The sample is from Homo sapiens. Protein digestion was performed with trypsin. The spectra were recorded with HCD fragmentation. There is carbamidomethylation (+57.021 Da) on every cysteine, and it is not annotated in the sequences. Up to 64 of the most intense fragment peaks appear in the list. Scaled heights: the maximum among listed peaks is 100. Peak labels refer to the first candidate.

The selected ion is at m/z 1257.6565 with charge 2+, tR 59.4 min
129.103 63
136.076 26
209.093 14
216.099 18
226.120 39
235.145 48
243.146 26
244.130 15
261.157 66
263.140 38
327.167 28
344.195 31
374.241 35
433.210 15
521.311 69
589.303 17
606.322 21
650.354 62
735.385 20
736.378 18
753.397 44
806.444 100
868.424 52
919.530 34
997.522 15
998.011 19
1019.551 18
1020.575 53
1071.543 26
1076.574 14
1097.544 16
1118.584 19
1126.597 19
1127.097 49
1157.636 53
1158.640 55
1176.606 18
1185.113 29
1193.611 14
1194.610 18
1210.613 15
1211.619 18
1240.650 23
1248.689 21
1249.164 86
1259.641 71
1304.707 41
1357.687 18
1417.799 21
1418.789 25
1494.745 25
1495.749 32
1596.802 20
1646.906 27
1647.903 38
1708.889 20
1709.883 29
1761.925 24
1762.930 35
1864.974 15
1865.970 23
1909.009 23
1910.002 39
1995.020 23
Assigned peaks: 129.103 -> y1-H2O; 136.076 -> imm. Y; 216.099 -> int(TN); 235.145 -> a2; 243.146 -> y2-H2O; 244.130 -> y2-NH3; 261.157 -> y2; 263.140 -> b2; 344.195 -> int(TNK); 374.241 -> y3; 433.210 -> int(GVEF); 521.311 -> y4; 589.303 -> b5-NH3; 606.322 -> b5; 650.354 -> y5; 735.385 -> b6-H2O; 753.397 -> b6; 806.444 -> y7; 868.424 -> b7; 919.530 -> y8; 1020.575 -> y9; 1118.584 -> b19-H2O++; 1126.597 -> y19++; 1127.097 -> y19++ 13C; 1157.636 -> y10; 1158.640 -> y10 13C; 1210.613 -> b10; 1211.619 -> b10 13C; 1304.707 -> y11; 1357.687 -> b11; 1417.799 -> y12; 1494.745 -> b12; 1495.749 -> b12 13C; 1646.906 -> y14; 1647.903 -> y14 13C; 1708.889 -> b14; 1709.883 -> b14 13C; 1761.925 -> y15; 1762.930 -> y15 13C; 1864.974 -> b16; 1865.970 -> b16 13C; 1909.009 -> y16; 1910.002 -> y16 13C
ID: YVTNKFDTQLFHTIGVEFLNK - very strong, 99%
Elemental formula: C118H176N28O33; Precursor error: +1.2 ppm; Intensity explained: 73%; Taxon: Homo sapiens; Neutral mass: 2513.298 Da; Order not fixed by the main ion series: Y1-V2, T3-K5, T8-Q9, G15-V16, N20-K21